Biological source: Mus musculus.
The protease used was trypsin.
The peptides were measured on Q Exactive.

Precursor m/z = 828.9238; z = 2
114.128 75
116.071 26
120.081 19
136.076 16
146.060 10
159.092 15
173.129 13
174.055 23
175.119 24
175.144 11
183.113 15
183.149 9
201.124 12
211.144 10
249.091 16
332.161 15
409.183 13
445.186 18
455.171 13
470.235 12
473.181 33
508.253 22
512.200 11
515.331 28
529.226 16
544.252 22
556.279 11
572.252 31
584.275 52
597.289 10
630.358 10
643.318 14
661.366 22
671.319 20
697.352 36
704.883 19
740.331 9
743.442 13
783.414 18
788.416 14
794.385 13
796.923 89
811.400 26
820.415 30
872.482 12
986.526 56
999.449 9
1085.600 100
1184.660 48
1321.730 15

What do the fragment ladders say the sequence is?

Neutral mass 1655.833 Da (precursor m/z 828.9238, 2+).

The y ions, taken from the C-terminus, build up from water plus a proton (19.018):
y1 175.119: +156.101 = R
y? 515.331: +340.212 = a gap of unknown composition
y? 630.358: +115.027 = D
y? 743.442: +113.084 = L/I
y? 872.482: +129.040 = E
y? 986.526: +114.044 = N
y? 1085.600: +99.074 = V
y? 1184.660: +99.060 = V
y? 1321.730: +137.070 = H
From the last y ion to the whole peptide (MH+): 335.11 = a gap of unknown composition

For the b series, read from the N-terminus and start from a proton (1.007):
b2 249.091: +248.084 = a gap that may be M(+15.99) + T (this step gives no order)
b4 473.181: +224.090 = a gap that may be H + S (this step gives no order)
b5 572.252: +99.071 = V
b6 671.319: +99.067 = V

Between the cleavages of b 249.091 and y 1321.730, by the precursor mass: 87.03 = S

Reading, N- to C-terminus: (248.084 Da)SHVVNELD(340.212 Da)R (unresolved stretches are given as masses). I and L are not distinguished.

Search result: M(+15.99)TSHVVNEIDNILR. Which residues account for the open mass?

Gap 248.084 -> M(+15.99)T (248.083)
Gap 340.212 -> NIL (340.211)
Peptide mass: 1655.830 Da (calculated).

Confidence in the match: 99%
Labelled peaks: y1 = 175.119 | b2 = 249.091 | b4-CH4SO = 409.183 | a4 = 445.186 | b4-H2O = 455.171 | b4 = 473.181 | b5-CH4SO = 508.253 | y4 = 515.331 | a5 = 544.252 | b5 = 572.252 | y5 = 630.358 | y11++ = 661.366 | b6 = 671.319 | y12++ = 704.883 | y6 = 743.442 | precursor-CH4SO++ = 796.923 | precursor-NH3++ = 820.415 | y7 = 872.482 | y8 = 986.526 | y9 = 1085.600 | y10 = 1184.660 | y11 = 1321.730